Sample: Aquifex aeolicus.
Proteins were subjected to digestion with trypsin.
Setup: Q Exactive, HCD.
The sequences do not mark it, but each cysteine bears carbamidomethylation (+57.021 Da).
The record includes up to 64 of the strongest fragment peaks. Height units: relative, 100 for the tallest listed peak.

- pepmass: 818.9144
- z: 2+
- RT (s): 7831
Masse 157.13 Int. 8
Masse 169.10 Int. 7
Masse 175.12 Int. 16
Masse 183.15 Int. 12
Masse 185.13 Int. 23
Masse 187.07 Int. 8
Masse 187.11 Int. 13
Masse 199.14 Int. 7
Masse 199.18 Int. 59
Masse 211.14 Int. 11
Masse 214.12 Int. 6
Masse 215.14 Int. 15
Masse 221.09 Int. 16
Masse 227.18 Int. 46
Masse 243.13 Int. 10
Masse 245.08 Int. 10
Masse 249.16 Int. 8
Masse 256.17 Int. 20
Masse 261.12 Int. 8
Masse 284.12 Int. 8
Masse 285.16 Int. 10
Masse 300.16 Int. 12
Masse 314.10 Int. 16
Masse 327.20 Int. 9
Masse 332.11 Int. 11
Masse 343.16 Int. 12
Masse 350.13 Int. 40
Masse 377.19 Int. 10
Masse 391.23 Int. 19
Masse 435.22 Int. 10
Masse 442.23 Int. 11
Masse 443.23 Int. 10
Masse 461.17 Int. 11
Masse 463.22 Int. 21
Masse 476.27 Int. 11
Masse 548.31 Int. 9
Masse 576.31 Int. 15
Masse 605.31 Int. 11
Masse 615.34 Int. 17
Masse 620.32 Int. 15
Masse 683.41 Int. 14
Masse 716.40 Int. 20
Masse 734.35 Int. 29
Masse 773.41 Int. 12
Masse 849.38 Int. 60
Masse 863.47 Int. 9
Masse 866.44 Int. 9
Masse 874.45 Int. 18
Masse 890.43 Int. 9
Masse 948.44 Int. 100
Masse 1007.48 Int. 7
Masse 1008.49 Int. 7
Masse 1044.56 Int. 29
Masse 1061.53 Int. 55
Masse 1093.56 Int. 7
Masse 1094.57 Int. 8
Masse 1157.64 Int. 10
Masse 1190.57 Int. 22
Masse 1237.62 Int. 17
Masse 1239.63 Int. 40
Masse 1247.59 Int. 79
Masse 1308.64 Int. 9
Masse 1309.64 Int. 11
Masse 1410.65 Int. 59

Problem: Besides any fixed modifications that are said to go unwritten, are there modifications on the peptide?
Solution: Nope.

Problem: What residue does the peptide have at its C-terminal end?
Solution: Arginine (R)

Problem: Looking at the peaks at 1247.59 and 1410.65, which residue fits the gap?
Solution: Observed difference: 163.06. Matching residue: tyrosine (Y). Residue mass: 163.06.

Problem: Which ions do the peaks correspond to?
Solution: [(175.12, "y1+"), (377.19, "y3+"), (476.27, "y4+"), (605.31, "y5+"), (734.35, "y6+"), (849.38, "y7+"), (948.44, "y8+"), (1061.53, "y9+"), (1190.57, "y10+"), (1247.59, "y11+"), (1410.65, "y12+"), (227.18, "b2+"), (576.31, "b5+"), (199.18, "a2+"), (548.31, "a5+"), (187.07, "internal-GE"), (215.14, "internal-EI-CO"), (221.09, "internal-YG"), (243.13, "internal-EI"), (245.08, "internal-DE"), (300.16, "internal-GEI"), (350.13, "internal-YGE"), (463.22, "internal-LYGE")]

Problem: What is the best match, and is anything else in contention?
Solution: LLYGEIVDEEVAMR - 99%